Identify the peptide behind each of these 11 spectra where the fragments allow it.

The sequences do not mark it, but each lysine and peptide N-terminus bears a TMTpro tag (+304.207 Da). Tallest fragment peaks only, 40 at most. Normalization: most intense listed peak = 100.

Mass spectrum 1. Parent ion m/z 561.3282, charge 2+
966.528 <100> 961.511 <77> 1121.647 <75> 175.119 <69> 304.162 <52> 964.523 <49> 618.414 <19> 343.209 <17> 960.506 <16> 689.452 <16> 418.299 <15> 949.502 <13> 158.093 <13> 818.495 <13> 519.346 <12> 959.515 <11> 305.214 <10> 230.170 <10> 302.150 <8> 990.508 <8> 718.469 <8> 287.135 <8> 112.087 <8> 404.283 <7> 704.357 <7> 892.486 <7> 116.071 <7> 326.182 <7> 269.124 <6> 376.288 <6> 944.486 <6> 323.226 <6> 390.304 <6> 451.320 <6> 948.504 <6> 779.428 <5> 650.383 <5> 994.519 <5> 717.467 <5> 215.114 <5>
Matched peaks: {"112.087": "imm. R-17", "158.093": "y1-17", "175.119": "y1", "287.135": "y2-17", "304.162": "y2", "305.214": "cleaved tag", "390.304": "a1", "418.299": "b1", "519.346": "b2", "618.414": "b3", "689.452": "b4", "704.357": "y6", "818.495": "b5", "1121.647": "prec"}
Putative peptide: LTVAEER (85%)
Modified residues: only the fixed ones
Elemental formula: C42[13C]7H85N11[15N]2O16
Share of listed intensity explained: 44%
Species: Homo sapiens

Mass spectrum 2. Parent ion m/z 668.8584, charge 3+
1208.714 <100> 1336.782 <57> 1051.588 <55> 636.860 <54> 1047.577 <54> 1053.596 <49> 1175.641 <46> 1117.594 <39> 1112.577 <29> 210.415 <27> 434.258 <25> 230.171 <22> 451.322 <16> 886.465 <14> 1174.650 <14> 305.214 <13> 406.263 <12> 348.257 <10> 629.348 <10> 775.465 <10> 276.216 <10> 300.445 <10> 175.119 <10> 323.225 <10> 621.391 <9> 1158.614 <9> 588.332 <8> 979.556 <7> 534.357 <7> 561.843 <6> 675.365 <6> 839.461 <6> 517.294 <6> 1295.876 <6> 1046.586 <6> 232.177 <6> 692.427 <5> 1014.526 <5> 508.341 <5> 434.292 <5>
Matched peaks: none
Putative peptide: none found

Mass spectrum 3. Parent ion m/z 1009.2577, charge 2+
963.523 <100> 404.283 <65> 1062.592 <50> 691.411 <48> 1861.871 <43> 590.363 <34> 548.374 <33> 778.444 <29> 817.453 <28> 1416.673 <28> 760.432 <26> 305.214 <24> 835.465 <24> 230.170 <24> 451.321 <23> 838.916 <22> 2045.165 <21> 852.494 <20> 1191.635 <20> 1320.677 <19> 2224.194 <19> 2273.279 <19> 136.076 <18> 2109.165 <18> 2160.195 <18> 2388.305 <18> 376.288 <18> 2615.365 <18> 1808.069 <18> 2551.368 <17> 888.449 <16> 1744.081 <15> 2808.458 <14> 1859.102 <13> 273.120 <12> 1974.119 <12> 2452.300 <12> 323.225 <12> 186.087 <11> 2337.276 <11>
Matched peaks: none
Putative peptide: no peptide assigned

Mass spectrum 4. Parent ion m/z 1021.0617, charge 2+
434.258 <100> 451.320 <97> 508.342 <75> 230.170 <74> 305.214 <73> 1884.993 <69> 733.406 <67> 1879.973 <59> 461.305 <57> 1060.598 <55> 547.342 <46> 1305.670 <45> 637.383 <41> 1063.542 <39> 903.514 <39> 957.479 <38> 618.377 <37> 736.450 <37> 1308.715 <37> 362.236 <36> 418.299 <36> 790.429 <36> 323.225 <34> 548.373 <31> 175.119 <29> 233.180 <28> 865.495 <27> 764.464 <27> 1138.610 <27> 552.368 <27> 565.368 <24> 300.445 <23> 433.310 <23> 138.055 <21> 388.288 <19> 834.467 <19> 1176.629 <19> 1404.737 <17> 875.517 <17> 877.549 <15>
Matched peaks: {"305.214": "cleaved tag", "433.310": "y1-18", "434.258": "b1", "451.320": "y1", "508.342": "y2", "547.342": "b2", "618.377": "b3", "637.383": "y3", "1404.737": "b10"}
Putative peptide: ELALDNSRSNEGK (45%); or ELADLNSRSNEGK (40%)
These differ by one swap of neighbours.

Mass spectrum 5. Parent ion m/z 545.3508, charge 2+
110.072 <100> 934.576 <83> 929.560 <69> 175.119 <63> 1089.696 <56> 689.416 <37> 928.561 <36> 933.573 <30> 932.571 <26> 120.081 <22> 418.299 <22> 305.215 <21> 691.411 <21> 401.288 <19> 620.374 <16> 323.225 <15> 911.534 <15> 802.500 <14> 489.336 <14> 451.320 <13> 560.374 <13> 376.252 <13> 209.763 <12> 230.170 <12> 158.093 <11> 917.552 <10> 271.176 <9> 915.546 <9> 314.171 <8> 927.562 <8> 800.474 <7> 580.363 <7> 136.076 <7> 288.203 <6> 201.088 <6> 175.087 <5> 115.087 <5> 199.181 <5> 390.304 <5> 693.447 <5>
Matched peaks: {"158.093": "y1-17", "175.119": "y1", "271.176": "y2-17", "288.203": "y2", "305.215": "cleaved tag", "314.171": "int IAE", "376.252": "b1", "401.288": "y3", "489.336": "b2", "560.374": "b3", "689.416": "b4", "802.500": "b5", "1089.696": "prec"}
Putative peptide: AIAELIR (75%); or ALAELLR (15%)
Mass alone cannot separate the I and L versions.

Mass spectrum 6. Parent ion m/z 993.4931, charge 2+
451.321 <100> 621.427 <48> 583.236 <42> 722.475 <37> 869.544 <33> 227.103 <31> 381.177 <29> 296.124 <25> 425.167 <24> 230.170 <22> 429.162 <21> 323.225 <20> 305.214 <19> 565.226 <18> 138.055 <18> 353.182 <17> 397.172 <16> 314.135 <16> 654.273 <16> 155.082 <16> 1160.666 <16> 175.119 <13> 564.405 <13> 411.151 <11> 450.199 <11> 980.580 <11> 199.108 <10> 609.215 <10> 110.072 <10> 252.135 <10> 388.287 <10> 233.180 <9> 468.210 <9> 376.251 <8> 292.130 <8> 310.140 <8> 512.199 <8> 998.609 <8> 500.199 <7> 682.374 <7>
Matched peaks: none
Putative peptide: unidentified

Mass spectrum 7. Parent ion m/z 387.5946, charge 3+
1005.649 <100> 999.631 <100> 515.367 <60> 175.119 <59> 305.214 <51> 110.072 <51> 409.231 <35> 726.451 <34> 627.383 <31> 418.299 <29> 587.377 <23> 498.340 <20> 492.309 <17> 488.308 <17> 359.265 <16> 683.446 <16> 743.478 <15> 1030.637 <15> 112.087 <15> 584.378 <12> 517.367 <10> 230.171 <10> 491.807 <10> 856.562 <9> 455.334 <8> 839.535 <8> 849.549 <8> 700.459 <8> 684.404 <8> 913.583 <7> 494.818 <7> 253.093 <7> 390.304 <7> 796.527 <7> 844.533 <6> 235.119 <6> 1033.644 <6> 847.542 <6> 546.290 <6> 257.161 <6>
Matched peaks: none
Putative peptide: none found

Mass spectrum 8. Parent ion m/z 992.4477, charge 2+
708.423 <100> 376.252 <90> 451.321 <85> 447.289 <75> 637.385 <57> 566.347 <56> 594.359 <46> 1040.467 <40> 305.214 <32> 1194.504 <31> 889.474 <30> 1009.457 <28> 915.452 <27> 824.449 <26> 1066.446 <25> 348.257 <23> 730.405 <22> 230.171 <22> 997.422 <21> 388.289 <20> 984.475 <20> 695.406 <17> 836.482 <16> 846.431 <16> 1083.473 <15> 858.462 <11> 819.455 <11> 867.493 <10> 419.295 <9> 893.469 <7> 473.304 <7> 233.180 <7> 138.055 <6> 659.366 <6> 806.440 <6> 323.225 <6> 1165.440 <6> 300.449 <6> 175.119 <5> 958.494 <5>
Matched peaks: none
Putative peptide: not identified

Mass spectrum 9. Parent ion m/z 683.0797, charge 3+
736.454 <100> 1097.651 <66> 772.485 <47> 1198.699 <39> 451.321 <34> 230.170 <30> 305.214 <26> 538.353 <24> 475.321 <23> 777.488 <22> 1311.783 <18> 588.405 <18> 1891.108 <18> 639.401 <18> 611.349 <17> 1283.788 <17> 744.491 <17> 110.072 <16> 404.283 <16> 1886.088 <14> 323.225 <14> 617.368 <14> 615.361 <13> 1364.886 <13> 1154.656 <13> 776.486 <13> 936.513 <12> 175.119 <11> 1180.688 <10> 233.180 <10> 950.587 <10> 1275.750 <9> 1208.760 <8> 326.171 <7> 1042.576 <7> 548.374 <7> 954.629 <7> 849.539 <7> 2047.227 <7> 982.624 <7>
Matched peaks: {"305.214": "cleaved tag", "451.321": "y1", "849.539": "b4", "950.587": "b5", "1097.651": "b6", "1180.688": "b7-18", "1198.699": "b7", "2047.227": "prec"}
Putative peptide: FIQRTFTDIGIK (30%)

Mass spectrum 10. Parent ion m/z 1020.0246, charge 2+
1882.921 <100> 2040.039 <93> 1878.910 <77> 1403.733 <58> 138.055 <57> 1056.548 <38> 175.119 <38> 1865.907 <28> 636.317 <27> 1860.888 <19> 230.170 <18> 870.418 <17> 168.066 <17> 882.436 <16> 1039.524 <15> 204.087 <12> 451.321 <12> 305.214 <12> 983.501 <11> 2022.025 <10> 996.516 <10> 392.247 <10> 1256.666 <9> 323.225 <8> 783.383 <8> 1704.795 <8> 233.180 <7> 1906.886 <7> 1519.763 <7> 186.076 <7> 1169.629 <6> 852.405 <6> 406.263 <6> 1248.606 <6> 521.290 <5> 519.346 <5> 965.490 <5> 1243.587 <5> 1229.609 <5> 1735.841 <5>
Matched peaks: none
Putative peptide: no confident match

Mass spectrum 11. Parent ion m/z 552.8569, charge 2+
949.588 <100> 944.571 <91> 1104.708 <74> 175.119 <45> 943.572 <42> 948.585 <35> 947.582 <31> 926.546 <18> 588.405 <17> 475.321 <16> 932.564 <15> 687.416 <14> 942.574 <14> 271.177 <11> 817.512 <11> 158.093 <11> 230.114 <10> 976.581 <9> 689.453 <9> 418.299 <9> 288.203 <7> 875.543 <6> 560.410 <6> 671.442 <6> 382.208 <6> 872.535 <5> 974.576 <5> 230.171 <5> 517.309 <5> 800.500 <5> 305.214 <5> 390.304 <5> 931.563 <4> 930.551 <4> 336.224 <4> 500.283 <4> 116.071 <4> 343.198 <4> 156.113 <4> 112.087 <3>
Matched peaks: {"112.087": "imm. R-17", "158.093": "y1-17", "175.119": "y1", "271.177": "y2-17", "288.203": "y2", "305.214": "cleaved tag", "343.198": "int ITQ", "390.304": "a1", "418.299": "b1", "475.321": "b2", "500.283": "y4-17", "517.309": "y4", "560.410": "a3", "588.405": "b3", "671.442": "b4-18", "687.416": "y6", "689.453": "b4", "817.512": "b5", "1104.708": "prec"}
Putative peptide: LGITQLR (90%)
Modified residues: only the fixed ones
Elemental formula: C43[13C]7H90N12[15N]2O13
Share of listed intensity explained: 39%
Species: Homo sapiens

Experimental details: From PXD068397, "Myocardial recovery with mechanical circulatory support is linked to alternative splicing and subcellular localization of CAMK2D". The sample derives from Homo sapiens. The protease here was trypsin. These spectra were measured on Q Exactive HF-X. Note that fragments of known charge are reported as if singly charged.